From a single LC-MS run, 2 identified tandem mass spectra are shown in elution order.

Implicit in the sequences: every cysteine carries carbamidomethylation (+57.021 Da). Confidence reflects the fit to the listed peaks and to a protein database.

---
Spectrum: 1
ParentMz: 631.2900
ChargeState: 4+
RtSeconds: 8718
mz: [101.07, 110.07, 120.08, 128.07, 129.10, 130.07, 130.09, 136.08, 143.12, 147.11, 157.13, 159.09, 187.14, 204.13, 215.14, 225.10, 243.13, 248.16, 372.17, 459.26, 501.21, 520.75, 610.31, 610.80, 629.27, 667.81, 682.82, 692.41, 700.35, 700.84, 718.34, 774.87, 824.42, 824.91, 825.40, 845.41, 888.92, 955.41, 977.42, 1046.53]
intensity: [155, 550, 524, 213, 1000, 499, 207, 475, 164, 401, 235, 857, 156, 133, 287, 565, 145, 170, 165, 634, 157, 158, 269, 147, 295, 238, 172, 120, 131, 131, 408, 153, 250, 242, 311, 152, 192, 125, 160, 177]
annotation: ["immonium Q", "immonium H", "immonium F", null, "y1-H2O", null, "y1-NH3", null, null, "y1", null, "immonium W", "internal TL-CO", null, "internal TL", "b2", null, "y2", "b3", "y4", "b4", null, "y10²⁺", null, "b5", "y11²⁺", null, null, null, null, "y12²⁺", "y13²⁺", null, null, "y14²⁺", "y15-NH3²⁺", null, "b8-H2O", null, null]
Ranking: {"SHFEQWGTLTDCVVMRDPNTK via the M+1 peak": "90%"}

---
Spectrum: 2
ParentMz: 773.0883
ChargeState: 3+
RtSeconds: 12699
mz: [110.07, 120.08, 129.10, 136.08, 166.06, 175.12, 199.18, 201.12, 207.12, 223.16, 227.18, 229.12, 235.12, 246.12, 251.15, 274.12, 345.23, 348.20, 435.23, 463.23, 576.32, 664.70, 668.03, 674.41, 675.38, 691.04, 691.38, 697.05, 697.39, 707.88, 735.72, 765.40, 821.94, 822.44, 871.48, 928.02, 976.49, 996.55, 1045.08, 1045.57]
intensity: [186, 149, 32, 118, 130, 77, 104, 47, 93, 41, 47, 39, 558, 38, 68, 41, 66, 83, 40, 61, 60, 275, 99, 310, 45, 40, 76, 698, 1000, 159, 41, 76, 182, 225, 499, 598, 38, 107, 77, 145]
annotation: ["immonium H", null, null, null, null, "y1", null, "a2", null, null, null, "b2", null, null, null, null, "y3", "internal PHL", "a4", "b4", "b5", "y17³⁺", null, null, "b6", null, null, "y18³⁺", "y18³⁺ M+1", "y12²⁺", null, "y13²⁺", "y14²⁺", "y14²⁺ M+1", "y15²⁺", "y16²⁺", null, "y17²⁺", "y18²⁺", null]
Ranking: {"LDPHLVLDQLRCNGVLEGIR": "90%"}

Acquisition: Material from Homo sapiens was analysed. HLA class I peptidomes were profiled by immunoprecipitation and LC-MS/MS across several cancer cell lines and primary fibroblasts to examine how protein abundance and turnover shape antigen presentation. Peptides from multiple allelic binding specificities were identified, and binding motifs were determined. Sample details: material: cells; extract: HLA class I bound peptides (immunoprecipitation); fraction: SCX fraction 3. The data were collected using HCD fragmentation.